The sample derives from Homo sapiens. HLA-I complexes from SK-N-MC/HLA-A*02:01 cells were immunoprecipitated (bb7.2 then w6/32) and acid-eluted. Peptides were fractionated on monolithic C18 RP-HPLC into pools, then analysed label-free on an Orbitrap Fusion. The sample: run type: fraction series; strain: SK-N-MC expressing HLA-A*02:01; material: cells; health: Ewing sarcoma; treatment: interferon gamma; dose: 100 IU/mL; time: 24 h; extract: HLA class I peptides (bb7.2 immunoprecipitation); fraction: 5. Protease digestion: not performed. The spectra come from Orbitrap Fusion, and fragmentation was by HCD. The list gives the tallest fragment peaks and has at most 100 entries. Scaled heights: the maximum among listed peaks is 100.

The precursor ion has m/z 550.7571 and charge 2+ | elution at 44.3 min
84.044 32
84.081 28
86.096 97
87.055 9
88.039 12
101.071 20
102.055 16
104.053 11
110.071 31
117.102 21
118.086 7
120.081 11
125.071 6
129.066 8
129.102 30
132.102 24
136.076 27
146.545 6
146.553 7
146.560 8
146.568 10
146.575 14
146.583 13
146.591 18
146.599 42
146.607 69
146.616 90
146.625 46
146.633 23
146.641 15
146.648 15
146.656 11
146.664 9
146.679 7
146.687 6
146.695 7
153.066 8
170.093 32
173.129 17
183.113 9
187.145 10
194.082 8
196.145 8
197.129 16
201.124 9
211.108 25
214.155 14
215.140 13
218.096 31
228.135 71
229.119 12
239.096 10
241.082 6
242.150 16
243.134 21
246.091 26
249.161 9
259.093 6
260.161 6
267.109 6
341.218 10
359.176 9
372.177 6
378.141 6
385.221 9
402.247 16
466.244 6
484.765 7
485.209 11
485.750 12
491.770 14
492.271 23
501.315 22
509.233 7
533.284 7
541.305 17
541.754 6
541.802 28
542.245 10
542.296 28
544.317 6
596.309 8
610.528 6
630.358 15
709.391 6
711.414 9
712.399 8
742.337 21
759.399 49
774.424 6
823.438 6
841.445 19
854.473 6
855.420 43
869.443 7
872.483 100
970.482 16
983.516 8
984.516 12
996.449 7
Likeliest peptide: NMIEEHSQL
Posterior probability: 90%
PTMs: none
Chemical formula: C45H73N13O17S
Monoisotopic mass: 1099.4968 Da
Share of listed intensity explained: 25%
Bond coverage: 4 of 8
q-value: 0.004
Source protein: Triple functional domain protein (TRIO, O75962)
Labelled peaks: 132.102 [y1], 260.161 [y2], 742.337 [y6], 855.420 [y7], 246.091 [b2], 359.176 [b3], 485.209 [b8^2], 242.150 [y2-H2O], 243.134 [y2-NH3], 466.244 [y4-H2O], 87.055 [a1], 218.096 [a2], 541.754 [p-H2O^2], 542.245 [p-NH3^2], 372.177 [internal IEE], 509.233 [internal IEEH], 84.044 [Imm-E-H2O], 86.096 [Imm-L/I], 101.071 [Imm-Q], 102.055 [Imm-E], 104.053 [Imm-M], 110.071 [Imm-H]
Apparently also in the isolation window: VQIEEVRQV (2+), giving 118.086 [y1], 228.135 [b2], 341.218 [b3], 402.247 [y3], 501.315 [y4], 630.358 [y5], 759.399 [y6], 854.473 [b7], 872.483 [y7]